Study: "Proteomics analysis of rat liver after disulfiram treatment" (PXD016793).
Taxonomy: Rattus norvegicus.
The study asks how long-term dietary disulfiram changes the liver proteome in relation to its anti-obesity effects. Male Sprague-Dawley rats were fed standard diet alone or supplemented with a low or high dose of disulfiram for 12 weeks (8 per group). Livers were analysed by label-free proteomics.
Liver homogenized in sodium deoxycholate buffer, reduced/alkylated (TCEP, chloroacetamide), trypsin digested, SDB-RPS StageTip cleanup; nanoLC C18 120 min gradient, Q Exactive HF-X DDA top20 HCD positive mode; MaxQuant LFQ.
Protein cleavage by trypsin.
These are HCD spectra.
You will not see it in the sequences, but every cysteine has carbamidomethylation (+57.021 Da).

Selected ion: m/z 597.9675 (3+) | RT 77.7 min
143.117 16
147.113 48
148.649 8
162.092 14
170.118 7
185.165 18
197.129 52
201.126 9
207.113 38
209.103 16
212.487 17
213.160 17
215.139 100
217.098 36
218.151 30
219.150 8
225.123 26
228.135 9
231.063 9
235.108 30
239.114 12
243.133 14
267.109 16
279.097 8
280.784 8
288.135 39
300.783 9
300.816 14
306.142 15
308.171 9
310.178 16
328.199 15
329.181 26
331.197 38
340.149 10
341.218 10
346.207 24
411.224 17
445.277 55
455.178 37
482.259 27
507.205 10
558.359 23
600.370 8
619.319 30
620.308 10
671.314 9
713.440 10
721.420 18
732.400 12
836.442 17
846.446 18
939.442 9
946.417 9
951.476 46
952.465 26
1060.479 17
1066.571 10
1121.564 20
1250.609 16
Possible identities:
#1 FSAVHEFQNLHATYK | very strong
Modifications: none | Elemental formula: C83H118N22O23 | Precursor mass error: +3.7 ppm | Share of listed intensity explained: 32% | Bonds covered: 11 of 14 | Protein match: Glycogen [starch] synthase, liver (Gys2, P17625) | Position in protein: 287-301 | Observed mass: 1790.881 Da
Fragment matches: 147.113 (y1), 207.113 (a2), 217.098 (b2-H2O), 235.108 (b2), 288.135 (b3-H2O), 306.142 (b3), 308.171 (int(AVH)), 310.178 (y2), 411.224 (y3), 482.259 (y4), 619.319 (y5), 671.314 (b6), 732.400 (y6), 846.446 (y7), 1060.479 (b9), 1121.564 (y9), 1250.609 (y10)
Further peaks fit a co-eluting peptide: EIDDYIVQAK (2+), giving 218.151 (y2), 243.133 (b2), 346.207 (y3), 445.277 (y4), 558.359 (y5), 721.420 (y6), 951.476 (y8)